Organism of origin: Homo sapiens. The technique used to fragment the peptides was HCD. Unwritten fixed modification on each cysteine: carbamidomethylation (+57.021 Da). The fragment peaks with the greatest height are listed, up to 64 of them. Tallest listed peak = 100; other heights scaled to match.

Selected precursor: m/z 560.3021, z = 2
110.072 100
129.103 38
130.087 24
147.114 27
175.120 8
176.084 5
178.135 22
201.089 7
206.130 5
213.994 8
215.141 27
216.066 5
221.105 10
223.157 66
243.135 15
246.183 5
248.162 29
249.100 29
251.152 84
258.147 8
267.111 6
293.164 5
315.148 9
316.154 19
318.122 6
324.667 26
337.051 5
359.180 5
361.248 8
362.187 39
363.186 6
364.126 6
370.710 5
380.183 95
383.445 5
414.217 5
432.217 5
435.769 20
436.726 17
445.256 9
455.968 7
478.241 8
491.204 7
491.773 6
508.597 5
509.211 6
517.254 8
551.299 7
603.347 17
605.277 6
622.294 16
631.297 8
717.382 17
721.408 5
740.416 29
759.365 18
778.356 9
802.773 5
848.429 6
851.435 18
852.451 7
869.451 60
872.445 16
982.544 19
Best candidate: HLEHNQLTK - 99%
Mods: none | Formula: C48H78N16O15 | Intensity explained: 75% | Protein match: Leucine-rich repeat transmembrane neuronal protein 2 (LRRTM2, O43300) | Protein positions: 211-219 | Species: Homo sapiens | Neutral mass: 1118.590 Da | Order taken from the database: none
Matched peaks:
  110.07 immonium H
  380.18 b6^2
  251.15 b2
  223.16 a2
  869.45 y7
  362.19 b3-H2O
  129.10 y1-H2O
  740.42 y6
  249.10 int(EH-H2O)
  248.16 y2
  215.14 int(LT)
  147.11 y1
  130.09 y1-NH3
  316.15 b5^2
  982.54 y8
  851.44 y7-H2O
  759.37 b6
  603.35 y5
  436.73 b7^2
  872.45 b7
  243.14 int(LE)
  361.25 y3
  478.24 b8-H2O^2
  631.30 b5
  517.25 b4
  551.30 precursor-H2O^2
  509.21 int(EHNQ)
  267.11 int(EH)
  491.77 y8^2
  370.71 y6^2